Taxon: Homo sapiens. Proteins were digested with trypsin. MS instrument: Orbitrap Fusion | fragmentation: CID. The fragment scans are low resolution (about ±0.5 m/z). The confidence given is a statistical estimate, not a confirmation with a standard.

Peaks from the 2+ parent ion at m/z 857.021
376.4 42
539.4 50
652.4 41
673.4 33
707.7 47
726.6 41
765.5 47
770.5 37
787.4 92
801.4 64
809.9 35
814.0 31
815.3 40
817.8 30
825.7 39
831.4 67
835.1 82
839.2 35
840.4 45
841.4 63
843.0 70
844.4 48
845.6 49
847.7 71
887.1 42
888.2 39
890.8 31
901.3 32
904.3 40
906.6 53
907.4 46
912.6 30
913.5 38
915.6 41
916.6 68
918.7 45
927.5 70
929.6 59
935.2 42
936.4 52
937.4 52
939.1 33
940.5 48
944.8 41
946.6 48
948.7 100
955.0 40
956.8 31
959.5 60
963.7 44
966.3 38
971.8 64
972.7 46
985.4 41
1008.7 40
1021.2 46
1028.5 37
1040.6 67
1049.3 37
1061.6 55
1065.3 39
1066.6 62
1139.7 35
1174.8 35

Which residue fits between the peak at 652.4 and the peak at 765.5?
The step is 113.1; leucine or isoleucine (L/I) has residue mass 113.1 and matches it.

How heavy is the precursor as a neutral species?
Taking the proton mass 1.00728 off the m/z and then multiplying by 2 gives 1712.027 Da.

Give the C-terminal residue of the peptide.
Lysine, symbol K.

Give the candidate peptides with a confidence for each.
[+229.1629]-SGSLVQFLLYK[+229.1629], 0.99

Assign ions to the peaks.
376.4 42 y1
539.4 50 y2
652.4 41 y3
673.4 33 b5
707.7 47 none
726.6 41 none
765.5 47 y4
770.5 37 none
787.4 92 none
801.4 64 b6
809.9 35 none
814.0 31 none
815.3 40 none
817.8 30 none
825.7 39 none
831.4 67 none
835.1 82 none
839.2 35 none
840.4 45 none
841.4 63 none
843.0 70 none
844.4 48 none
845.6 49 none
847.7 71 none
887.1 42 none
888.2 39 none
890.8 31 none
901.3 32 none
904.3 40 none
906.6 53 none
907.4 46 none
912.6 30 y5
913.5 38 none
915.6 41 none
916.6 68 none
918.7 45 none
927.5 70 none
929.6 59 none
935.2 42 none
936.4 52 none
937.4 52 none
939.1 33 none
940.5 48 none
944.8 41 none
946.6 48 none
948.7 100 none
955.0 40 none
956.8 31 none
959.5 60 none
963.7 44 none
966.3 38 none
971.8 64 none
972.7 46 none
985.4 41 none
1008.7 40 none
1021.2 46 none
1028.5 37 none
1040.6 67 y6
1049.3 37 none
1061.6 55 b8
1065.3 39 none
1066.6 62 none
1139.7 35 y7
1174.8 35 b9

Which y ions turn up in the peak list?
y1, y2, y3, y4, y5, y6 and y7.

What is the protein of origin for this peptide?
Melanoma-associated antigen B2 (MAGEB2, O15479), residues 115 to 125.

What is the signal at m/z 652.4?
Peak m/z 652.4 -> y3: the last 3 residues (LYK), charge 1+.